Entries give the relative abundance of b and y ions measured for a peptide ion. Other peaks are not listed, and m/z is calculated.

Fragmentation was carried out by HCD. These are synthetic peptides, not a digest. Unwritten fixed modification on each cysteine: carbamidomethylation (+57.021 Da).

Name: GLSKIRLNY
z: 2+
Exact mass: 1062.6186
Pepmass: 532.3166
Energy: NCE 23
#m/e	rel_int [%]	Ion
447.264	100	y7++
678.393	56	y5
893.520	49	y7
441.780	45	b8++
565.309	27	y4
806.488	19	y6
171.113	17	b2
403.748	16	y6++
182.081	16	y1
499.324	12	b5
768.509	12	b7
296.124	9	y2
503.806	8	y8++
386.240	7	b4
882.552	7	b8
258.145	6	b3
655.425	4	b6
//

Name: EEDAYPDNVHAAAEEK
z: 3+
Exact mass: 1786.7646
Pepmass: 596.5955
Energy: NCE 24
#m/e	rel_int [%]	Ion
590.783	100	y11++
672.315	25	y12++
765.347	11	y14++
707.833	4	y13++
259.092	3	b2
755.368	3	y7
276.155	3	y2
618.309	2	y6
484.743	2	y9++
542.257	2	y10++
547.272	2	y5
147.113	2	y1
374.119	2	b3
445.157	1	b4
1180.559	1	y11
854.437	1	y8
608.220	1	b5
476.235	1	y4
//

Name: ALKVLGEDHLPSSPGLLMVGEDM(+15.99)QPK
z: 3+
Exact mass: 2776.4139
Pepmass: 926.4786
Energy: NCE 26
#m/e	rel_int [%]	Ion
820.351	100	y7
919.419	64	y8
807.946	63	b16++
1050.459	56	y9
864.488	56	b17++
412.292	44	b4
930.008	34	b18++
244.166	33	y2
1076.610	33	b10
851.413	31	y16++
715.855	30	y13++
1163.543	21	y10
519.260	20	y4
763.329	18	y6
482.267	16	b9++
525.376	15	b5
674.367	15	b13++
751.404	15	b15++
1347.727	14	b13
538.809	12	b10++
634.286	12	y5
979.543	11	b19++
1430.702	11	y13
147.113	11	y1
1333.649	10	y12
1183.572	9	y22++
963.526	9	b9
313.223	7	b3
460.213	7	y8++
185.128	7	b2
//

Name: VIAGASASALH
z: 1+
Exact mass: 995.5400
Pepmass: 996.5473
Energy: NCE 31
#m/e	rel_int [%]	Ion
156.077	100	y1
427.230	60	y4
728.394	56	b9
269.161	52	y2
340.198	48	y3
585.299	45	y6
784.395	45	y9
657.357	33	b8
713.358	32	y8
498.267	32	y5
841.478	30	b10
570.325	28	b7
412.255	22	b5
499.287	16	b6
656.336	12	y7
341.218	11	b4
213.160	11	b2
897.479	7	y10
284.197	6	b3
//

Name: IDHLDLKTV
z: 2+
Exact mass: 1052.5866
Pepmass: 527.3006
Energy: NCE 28
#m/e	rel_int [%]	Ion
219.134	100	y2
413.245	96	y7++
594.288	80	b5
468.761	72	b8++
366.177	69	b3
707.372	66	b6
470.759	46	y8++
835.467	43	b7
479.261	31	b4
688.424	22	y6
575.340	19	y5
460.313	16	y4
110.071	14	immonium H
418.237	14	b7++
347.229	13	y3
825.483	12	y7
229.118	11	b2
118.086	9	y1
940.510	8	y8
936.515	4	b8
//

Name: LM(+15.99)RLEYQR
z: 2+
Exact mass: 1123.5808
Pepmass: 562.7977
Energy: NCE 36
#m/e	rel_int [%]	Ion
175.119	100	y1
708.367	79	y5
466.241	68	y3
595.283	26	y4
432.738	21	y6++
659.354	20	b5
303.178	8	y2
822.418	5	b6
950.476	5	b7
//

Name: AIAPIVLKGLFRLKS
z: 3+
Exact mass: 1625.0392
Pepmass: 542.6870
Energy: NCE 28
#m/e	rel_int [%]	Ion
721.466	100	y13++
685.948	59	y12++
185.128	34	b2
256.166	10	b3
820.504	6	y7
580.879	6	y10++
637.421	5	y11++
778.008	4	y14++
948.599	2	y8
531.345	2	y9++
650.398	2	y5
1061.683	2	y9
106.050	1	y1
474.803	1	y8++
410.756	1	y7++
234.145	1	y2
678.455	1	b7
763.482	1	y6
1160.751	1	y10
503.330	1	y4
347.229	1	y3
382.245	1	y6++
//

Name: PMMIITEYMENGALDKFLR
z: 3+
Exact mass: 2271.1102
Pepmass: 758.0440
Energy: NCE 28
#m/e	rel_int [%]	Ion
1022.516	100	y17++
900.453	93	y15++
843.911	78	y14++
229.101	64	b2
360.141	55	b3
956.995	49	y16++
473.225	35	b4
1088.036	23	y18++
793.388	20	y13++
728.866	18	y12++
586.309	16	b5
1033.579	15	y9
1162.621	14	y10
919.536	14	y8
563.366	11	y4
517.293	9	y9++
791.477	9	y6
678.393	9	y5
647.335	8	y11++
175.119	8	y1
1293.662	7	y11
435.271	6	y3
816.399	6	b7
979.463	6	b8
581.814	5	y10++
687.357	5	b6
1456.725	5	y12
460.272	4	y8++
288.203	4	y2
282.187	2	y4++
862.515	2	y7
396.242	2	y6++
//

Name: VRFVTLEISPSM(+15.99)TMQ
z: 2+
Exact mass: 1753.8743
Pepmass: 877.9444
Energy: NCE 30
#m/e	rel_int [%]	Ion
1045.604	100	b9
147.076	95	y1
958.572	57	b8
845.488	44	b7
278.117	35	y2
710.285	32	y6
1376.724	14	b12
716.445	13	b6
797.317	12	y7
1229.689	11	b11
502.314	10	b4
//

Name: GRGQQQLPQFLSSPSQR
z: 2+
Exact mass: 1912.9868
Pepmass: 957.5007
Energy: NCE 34
#m/e	rel_int [%]	Ion
1146.590	100	y10
768.411	38	b7
175.119	35	y1
487.262	22	y4
1259.674	22	y11
1427.739	21	b13
661.326	19	y6
1700.871	17	y15
1253.675	15	b11
574.294	15	y5
655.327	14	b6
214.130	13	b2
921.479	12	y8
774.410	12	y7
1387.733	10	y12
1340.707	10	b12
993.522	9	b9
1140.591	8	b10
627.341	8	b11++
527.268	8	b5
1739.882	8	b16
399.210	8	b4
271.151	8	b3
303.178	6	y2
1515.791	6	y13
928.990	5	y16++
570.799	4	b10++
497.265	4	b9++
1049.537	3	y9
865.464	3	b8
//

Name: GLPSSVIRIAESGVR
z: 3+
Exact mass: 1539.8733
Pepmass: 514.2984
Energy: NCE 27
#m/e	rel_int [%]	Ion
685.891	100	y13++
637.365	30	y12++
593.849	21	y11++
171.113	11	b2
500.799	5	y9++
550.333	4	y10++
418.241	2	y4
547.283	1	y5
175.119	1	y1
444.257	1	y8++
618.321	1	y6
731.405	1	y7
268.166	1	b3
355.198	1	b4
331.209	1	y3
442.230	1	b5
541.298	1	b6
405.745	1	b8++
274.187	1	y2
//

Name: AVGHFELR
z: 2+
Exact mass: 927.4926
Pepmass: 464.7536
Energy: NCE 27
#m/e	rel_int [%]	Ion
379.701	100	y6++
758.394	75	y6
564.314	50	y4
351.190	42	y5++
429.235	30	y7++
288.203	25	y2
171.113	16	b2
417.246	11	y3
701.373	10	y5
365.193	10	b4
175.119	9	y1
641.304	8	b6
512.262	3	b5
228.134	3	b3
857.463	2	y7
754.388	2	b7
//